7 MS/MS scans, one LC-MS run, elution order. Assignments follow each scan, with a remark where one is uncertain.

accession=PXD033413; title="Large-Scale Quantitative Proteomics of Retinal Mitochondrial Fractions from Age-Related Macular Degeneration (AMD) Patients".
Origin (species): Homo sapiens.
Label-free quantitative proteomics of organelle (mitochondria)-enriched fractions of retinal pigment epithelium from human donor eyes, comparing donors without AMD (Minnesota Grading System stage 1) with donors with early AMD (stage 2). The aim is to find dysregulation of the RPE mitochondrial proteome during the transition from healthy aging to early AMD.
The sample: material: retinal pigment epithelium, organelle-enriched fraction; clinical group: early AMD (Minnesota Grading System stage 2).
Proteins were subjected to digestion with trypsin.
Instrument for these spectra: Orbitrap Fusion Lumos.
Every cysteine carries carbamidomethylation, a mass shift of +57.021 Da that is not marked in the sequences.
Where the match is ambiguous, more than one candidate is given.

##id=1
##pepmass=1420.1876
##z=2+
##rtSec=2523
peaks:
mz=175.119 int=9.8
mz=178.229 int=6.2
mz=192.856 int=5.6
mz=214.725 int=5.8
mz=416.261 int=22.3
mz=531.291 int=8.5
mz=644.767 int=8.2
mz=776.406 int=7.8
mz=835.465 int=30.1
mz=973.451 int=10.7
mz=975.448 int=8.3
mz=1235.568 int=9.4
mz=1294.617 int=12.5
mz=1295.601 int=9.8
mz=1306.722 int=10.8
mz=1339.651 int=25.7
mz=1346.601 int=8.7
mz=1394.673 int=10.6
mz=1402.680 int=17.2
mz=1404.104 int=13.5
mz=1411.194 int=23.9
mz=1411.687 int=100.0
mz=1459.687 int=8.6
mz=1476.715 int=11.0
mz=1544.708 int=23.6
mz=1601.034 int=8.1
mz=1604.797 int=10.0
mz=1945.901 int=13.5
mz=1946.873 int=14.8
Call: QKGTQLHEANQQLQFENNAEDLQR, probability 60%
Fragment ions: y1 = 175.119 | y3 = 416.261 | y4 = 531.291 | b7-NH3 = 776.406 | y10 = 1235.568 | y11-NH3 = 1346.601 | parent-H2O^2 = 1411.194 | parent-NH3^2 = 1411.687 | y12-NH3 = 1459.687 | y12 = 1476.715 | b14 = 1604.797

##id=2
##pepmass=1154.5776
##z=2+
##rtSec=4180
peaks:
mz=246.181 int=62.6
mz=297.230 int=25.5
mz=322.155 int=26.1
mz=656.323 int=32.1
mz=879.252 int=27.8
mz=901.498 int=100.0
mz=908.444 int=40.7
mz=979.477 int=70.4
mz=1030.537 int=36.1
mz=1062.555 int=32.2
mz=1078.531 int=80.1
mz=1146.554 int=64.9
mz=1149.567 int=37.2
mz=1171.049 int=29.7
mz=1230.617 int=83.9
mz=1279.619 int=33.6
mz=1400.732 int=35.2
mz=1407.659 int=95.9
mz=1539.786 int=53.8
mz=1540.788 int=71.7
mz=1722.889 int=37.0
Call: AWQSLANHAVAEEPAGTSLEVK, probability 90%
Theoretical neutral mass: 2307.1495 Da
Share of listed intensity explained: 63%
Bond coverage: 8 of 21
Source protein: Peroxisome assembly protein 26 (PEX26, Q7Z412)
Protein positions: 61-82
Order not fixed by the main ion series: A1-L5, A6-H8, P14-E20, V21-K22
Fragment ions: y2 = 246.181 | y9 = 901.498 | b8 = 908.444 | b9 = 979.477 | y10 = 1030.537 | b10 = 1078.531 | b11 = 1149.567 | y12 = 1230.617 | y14 = 1400.732 | b13 = 1407.659 | y17 = 1722.889

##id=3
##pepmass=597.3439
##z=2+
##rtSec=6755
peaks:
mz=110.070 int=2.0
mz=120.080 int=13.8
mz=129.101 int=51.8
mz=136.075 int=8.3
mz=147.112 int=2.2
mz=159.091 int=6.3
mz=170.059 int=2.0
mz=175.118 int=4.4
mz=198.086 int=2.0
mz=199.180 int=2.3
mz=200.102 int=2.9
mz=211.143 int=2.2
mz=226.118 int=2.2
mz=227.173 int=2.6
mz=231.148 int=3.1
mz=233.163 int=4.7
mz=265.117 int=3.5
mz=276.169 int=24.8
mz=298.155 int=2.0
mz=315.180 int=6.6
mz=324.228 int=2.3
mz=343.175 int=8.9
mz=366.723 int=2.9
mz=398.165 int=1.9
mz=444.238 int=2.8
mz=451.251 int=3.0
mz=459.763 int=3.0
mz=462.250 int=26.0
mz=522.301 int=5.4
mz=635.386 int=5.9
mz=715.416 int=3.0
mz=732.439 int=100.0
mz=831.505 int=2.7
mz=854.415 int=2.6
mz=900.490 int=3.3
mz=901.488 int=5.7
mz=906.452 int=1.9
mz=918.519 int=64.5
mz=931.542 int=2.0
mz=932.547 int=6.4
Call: FKWPLLFSR, probability 99%
Theoretical neutral mass: 1192.6757 Da
Share of listed intensity explained: 71%
Bond coverage: 5 of 8
Source protein: Unconventional myosin-VIIa (MYO7A, Q13402)
Protein positions: 1464-1472
Order not fixed by the main ion series: F1-K2, L6-S8
Fragment ions: Imm-F = 120.080 | Imm-W = 159.091 | y1 = 175.118 | internal LL-CO = 199.180 | internal PL = 211.143 | internal LL = 227.173 | b2 = 276.169 | internal KW = 315.180 | internal PLL = 324.228 | y6^2 = 366.723 | b3-H2O = 444.238 | y7-NH3^2 = 451.251 | y7^2 = 459.763 | b3 = 462.250 | y4 = 522.301 | y5 = 635.386 | y6-NH3 = 715.416 | y6 = 732.439 | y7-NH3 = 901.488 | y7 = 918.519

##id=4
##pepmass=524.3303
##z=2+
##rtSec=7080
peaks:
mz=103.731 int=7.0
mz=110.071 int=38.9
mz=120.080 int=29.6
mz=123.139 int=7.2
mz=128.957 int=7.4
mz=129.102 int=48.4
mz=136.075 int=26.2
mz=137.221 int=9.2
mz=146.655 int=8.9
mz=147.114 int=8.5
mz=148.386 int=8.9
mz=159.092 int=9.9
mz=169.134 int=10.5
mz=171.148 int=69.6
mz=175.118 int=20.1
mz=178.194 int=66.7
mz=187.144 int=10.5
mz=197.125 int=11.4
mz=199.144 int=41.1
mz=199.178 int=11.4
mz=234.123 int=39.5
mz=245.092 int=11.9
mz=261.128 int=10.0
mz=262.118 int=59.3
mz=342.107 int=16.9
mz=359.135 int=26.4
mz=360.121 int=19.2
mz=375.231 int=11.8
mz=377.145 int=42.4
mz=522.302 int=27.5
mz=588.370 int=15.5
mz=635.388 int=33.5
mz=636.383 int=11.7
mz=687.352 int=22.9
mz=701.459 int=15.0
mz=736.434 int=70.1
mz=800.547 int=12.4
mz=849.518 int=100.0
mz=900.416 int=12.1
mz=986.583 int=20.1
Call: VVITLFSIR, probability 99%
Theoretical neutral mass: 1046.6488 Da
Share of listed intensity explained: 39%
Bond coverage: 6 of 8
Order not fixed by the main ion series: S7-I8
Fragment ions: Imm-F = 120.080 | a2 = 171.148 | y1 = 175.118 | b2 = 199.144 | y3 = 375.231 | y4 = 522.302 | y5 = 635.388 | y6 = 736.434 | y7 = 849.518

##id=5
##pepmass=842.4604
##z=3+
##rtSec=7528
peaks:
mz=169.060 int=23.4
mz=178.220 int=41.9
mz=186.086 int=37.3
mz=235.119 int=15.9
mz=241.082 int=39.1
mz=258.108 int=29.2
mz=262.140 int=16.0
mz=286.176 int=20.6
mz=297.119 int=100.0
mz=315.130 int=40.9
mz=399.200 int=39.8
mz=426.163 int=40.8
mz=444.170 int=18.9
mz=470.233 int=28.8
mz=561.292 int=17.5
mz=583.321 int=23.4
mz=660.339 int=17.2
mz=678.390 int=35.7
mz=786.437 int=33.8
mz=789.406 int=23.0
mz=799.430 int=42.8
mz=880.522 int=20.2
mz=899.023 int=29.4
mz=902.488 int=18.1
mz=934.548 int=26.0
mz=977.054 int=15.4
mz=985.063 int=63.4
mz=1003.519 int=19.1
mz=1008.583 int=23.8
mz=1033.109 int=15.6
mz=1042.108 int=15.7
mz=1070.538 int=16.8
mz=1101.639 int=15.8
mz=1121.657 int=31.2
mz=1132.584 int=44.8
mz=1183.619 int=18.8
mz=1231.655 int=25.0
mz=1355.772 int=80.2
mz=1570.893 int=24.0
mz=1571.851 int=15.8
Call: EGQELTALLNTPHIQALLLAHDK, probability 99%
Theoretical neutral mass: 2524.3649 Da
Share of listed intensity explained: 65%
Bond coverage: 14 of 22
Source protein: Protein PALS1 (PALS1, Q8N3R9)
Protein positions: 204-226
Order not fixed by the main ion series: E1-Q3, N10-T11, P12-H13, A16-L18, D22-K23
Fragment ions: b2-H2O = 169.060 | internal GQ = 186.086 | internal PH = 235.119 | internal QE = 258.108 | y2 = 262.140 | internal LTA = 286.176 | b3-H2O = 297.119 | b3 = 315.130 | y3 = 399.200 | b4-H2O = 426.163 | b4 = 444.170 | y4 = 470.233 | y5 = 583.321 | y12^2 = 678.390 | y8 = 880.522 | y16^2 = 899.023 | y17^2 = 934.548 | y18^2 = 985.063 | y9 = 1008.583 | y19-NH3^2 = 1033.109 | y10 = 1121.657 | y12 = 1355.772 | y14 = 1570.893

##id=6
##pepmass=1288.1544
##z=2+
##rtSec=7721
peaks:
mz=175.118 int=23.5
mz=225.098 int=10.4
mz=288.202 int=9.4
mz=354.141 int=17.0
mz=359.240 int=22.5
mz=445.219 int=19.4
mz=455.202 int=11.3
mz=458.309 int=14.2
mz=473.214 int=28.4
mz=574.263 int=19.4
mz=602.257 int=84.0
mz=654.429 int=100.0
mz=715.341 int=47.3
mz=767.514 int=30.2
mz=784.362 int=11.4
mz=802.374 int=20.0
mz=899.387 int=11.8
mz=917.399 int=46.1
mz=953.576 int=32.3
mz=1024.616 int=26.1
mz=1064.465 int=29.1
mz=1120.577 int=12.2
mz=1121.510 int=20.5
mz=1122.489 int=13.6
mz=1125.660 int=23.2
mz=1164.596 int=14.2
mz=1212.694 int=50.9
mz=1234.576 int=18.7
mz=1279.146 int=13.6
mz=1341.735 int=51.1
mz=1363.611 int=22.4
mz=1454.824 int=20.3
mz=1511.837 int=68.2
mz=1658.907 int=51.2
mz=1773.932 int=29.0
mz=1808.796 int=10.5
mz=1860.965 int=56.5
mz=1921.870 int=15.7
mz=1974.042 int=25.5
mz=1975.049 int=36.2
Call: TFSHELSDFGLESTAGEIPVVAIR, probability 99%
Theoretical neutral mass: 2574.2966 Da
Share of listed intensity explained: 96%
Bond coverage: 19 of 23
Source protein: Protein disulfide-isomerase A3 (PDIA3, P30101)
Protein positions: 306-329
Order not fixed by the main ion series: T1-S3, G16-E17, P19-V20
Fragment ions: y1 = 175.118 | internal SH = 225.098 | y2 = 288.202 | internal SHE = 354.141 | y3 = 359.240 | a4 = 445.219 | b4-H2O = 455.202 | y4 = 458.309 | b4 = 473.214 | a5 = 574.263 | b5 = 602.257 | y6 = 654.429 | b6 = 715.341 | y7 = 767.514 | b7-H2O = 784.362 | b7 = 802.374 | b8-H2O = 899.387 | b8 = 917.399 | y9 = 953.576 | y10 = 1024.616 | b9 = 1064.465 | y21^2 = 1120.577 | y11 = 1125.660 | y12 = 1212.694 | b11 = 1234.576 | parent-H2O^2 = 1279.146 | y13 = 1341.735 | b12 = 1363.611 | y14 = 1454.824 | y15 = 1511.837 | y16 = 1658.907 | y17 = 1773.932 | b17 = 1808.796 | y18 = 1860.965 | b18 = 1921.870 | y19 = 1974.042 | y19 13C = 1975.049

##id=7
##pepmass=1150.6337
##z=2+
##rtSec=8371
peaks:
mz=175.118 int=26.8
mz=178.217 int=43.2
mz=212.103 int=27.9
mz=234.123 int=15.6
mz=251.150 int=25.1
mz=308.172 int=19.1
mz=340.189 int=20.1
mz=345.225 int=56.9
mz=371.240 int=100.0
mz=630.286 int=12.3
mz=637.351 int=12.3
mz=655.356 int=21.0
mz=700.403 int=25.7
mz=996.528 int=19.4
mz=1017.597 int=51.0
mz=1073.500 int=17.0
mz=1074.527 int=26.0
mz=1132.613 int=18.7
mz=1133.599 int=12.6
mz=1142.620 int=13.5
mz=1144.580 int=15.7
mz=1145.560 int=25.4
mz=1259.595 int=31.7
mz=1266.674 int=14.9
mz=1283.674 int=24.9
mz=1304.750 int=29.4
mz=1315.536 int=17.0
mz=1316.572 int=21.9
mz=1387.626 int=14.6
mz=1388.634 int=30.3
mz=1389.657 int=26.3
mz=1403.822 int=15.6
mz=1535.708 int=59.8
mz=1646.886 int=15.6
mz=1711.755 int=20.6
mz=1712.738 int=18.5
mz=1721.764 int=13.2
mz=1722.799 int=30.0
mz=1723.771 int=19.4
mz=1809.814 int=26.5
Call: IHGFTVNQVTSVPELFLTAVK, probability 90%
Theoretical neutral mass: 2299.2576 Da
Share of listed intensity explained: 23%
Bond coverage: 6 of 20
Source protein: Presequence protease, mitochondrial (PITRM1, Q5JRX3)
Protein positions: 46-66
Order not fixed by the main ion series: I1-H2, F4-V6, N7-Q8, T10-V12, P13-K21
Fragment ions: b2 = 251.150 | b3 = 308.172 | internal PEL = 340.189 | b6-H2O = 637.351 | b6 = 655.356 | b9 = 996.528 | y9 = 1017.597 | b12 = 1283.674 | y12 = 1304.750 | y13 = 1403.822